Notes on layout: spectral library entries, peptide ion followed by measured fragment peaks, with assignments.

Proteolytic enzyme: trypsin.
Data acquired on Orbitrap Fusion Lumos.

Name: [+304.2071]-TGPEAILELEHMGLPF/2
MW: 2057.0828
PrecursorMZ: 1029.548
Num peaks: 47
110.071 30 imm H
115.998 5
161.630 5
163.951 5
221.102 5
226.818 92
226.834 13
241.828 5
263.139 15 y2
269.106 6 internal-HM
308.118 7
326.129 11 internal-HMG
354.125 5
359.675 5
380.713 11
406.262 6 b1
411.218 12
437.253 27
439.213 12 internal-HMGL
493.296 6
493.797 24
508.700 5
558.317 13
568.258 11
614.861 11
689.382 17 b4
701.339 8 y6
733.914 20
737.867 5
738.903 6 b11-H2O²⁺
745.348 6
747.909 65 b11²⁺
760.417 34 b5
799.431 8
813.432 17 b12²⁺
829.157 6
832.929 8 b13-H2O²⁺
841.941 100 b13²⁺
873.501 43 b6
884.489 23
898.482 14 b14²⁺
986.586 20 b7
1115.625 40 b8
1228.708 24 b9
1357.752 58 b10
1521.738 6
1922.204 6
Probability: 99%

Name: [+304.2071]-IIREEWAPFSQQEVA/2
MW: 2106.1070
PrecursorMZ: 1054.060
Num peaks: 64
226.814 38
226.830 32
258.108 7
390.304 5 a1
418.299 12 b1
428.215 7 y4-H2O
460.219 8 internal-PFSQ
473.285 6
588.277 11 internal-PFSQQ
601.844 17 b7²⁺
650.372 6 b8²⁺
650.871 8 b8²⁺+i
717.321 9 internal-PFSQQE
723.906 7 b9²⁺
724.405 16
753.927 6
758.418 6 b10-H2O²⁺
758.919 9 b10-H2O²⁺+i
767.424 9 b10²⁺
767.921 16 b10²⁺+i
776.439 8
817.955 10
822.946 15 b11-NH3²⁺
831.453 14 b11²⁺
831.952 35
839.965 12
840.466 20
881.485 9
881.986 20
895.480 27 b12²⁺
895.981 50 b12²⁺+i
905.434 7 y8
937.995 7
945.568 15 b5
946.009 6
946.491 19
951.994 12
960.001 32 b13²⁺
960.503 100
996.039 9
1009.534 5 b14²⁺
1010.036 25
1045.558 6
1046.051 12
1103.649 6 a6
1131.647 13 b6
1174.688 30 a7
1185.658 10 b7-NH3
1202.682 42 b7
1418.809 9 a9
1419.823 14 a9+i
1446.807 9 b9
1447.808 11 b9+i
1506.843 8
1533.840 7 b10
1534.842 10 b10+i
1630.818 6
1633.913 5
1634.901 12
1661.894 6 b11
1662.901 13
1758.859 7
1946.989 20
1951.993 7
Probability: 99%

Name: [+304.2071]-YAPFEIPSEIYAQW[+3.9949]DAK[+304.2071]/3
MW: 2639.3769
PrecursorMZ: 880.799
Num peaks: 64
136.076 8 imm Y
167.081 7
200.103 6 internal-AQ
226.810 6
226.825 60
232.177 4
233.180 4
296.123 22 internal-PSE-H2O
305.215 4 whole tag
314.134 27 internal-PSE
318.687 8
363.166 4 internal-YAQ
374.170 11 internal-PFE
392.220 4
399.224 10
427.219 17 internal-EIPS
443.267 4
451.319 31 y1
456.743 14
468.278 14 b1
511.847 9
512.347 10
513.286 9
522.356 37 y2
539.315 51 b2
548.373 19
621.350 4
628.382 4
637.383 33 y3
661.322 4 internal-PSEIYA
705.369 6
719.432 5
720.419 9
754.446 4
755.448 5
765.427 5 b4-H2O
783.435 15 b4
789.462 8
790.469 9
810.434 5 y4-NH3
827.458 27 y4
845.812 4
865.227 16
865.473 11
883.486 4
884.489 7
904.525 6
911.477 5
912.477 78 b5
938.494 7 y5-NH3
955.516 16 y5
968.050 8
997.562 8 a6
1009.584 7
1024.580 5
1025.562 100 b6
1074.104 7
1099.592 8
1147.636 13
1189.618 18 y7
1204.178 5
1268.198 4
1338.698 7 b9
1615.826 4 y11
Probability: 90%